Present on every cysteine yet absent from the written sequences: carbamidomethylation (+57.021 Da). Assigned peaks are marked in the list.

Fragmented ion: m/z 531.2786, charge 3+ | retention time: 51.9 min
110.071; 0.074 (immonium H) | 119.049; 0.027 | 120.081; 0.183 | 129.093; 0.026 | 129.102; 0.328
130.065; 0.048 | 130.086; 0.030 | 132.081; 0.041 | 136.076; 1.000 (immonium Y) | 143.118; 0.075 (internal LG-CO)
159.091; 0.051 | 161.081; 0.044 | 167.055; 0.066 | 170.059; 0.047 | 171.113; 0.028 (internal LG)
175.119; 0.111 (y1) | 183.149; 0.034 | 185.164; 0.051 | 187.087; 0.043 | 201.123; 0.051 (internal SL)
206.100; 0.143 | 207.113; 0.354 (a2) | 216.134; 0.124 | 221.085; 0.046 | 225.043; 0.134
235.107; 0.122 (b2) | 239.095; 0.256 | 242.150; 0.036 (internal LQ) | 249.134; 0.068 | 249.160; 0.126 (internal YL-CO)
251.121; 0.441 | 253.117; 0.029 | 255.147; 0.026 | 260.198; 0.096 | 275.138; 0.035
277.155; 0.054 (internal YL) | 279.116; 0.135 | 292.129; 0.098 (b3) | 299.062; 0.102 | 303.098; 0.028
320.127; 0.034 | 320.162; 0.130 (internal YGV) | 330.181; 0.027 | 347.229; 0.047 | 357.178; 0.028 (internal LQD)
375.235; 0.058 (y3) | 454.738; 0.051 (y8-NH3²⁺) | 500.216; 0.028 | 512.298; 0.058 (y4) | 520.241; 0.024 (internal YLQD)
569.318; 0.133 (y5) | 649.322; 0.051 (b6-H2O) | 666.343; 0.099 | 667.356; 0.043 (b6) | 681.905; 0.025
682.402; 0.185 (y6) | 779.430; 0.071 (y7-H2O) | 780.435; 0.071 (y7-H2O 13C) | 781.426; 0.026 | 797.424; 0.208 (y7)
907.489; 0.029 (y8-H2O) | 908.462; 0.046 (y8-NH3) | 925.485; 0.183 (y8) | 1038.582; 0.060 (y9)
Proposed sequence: AYGVYLQDLGHSLR [almost certain, 99%]
Mods: none
Theoretical neutral mass: 1590.8154 Da
Error: -0.9 ppm
Bond coverage: 10 of 13
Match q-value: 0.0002
From protein: Thioredoxin peroxidase (RRG08_065921, A0AAE0ZHU0)
Protein positions: 160-173
Organism: Elysia crispata
Measured neutral mass: 1590.814 Da
Residues the ladder does not order: A1-Y2, V4-Y5, S12-L13

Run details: In terms of species, the sample is from Elysia crispata. Cleaved with trypsin. The fragmentation method was HCD, and the measurements were made on Q Exactive.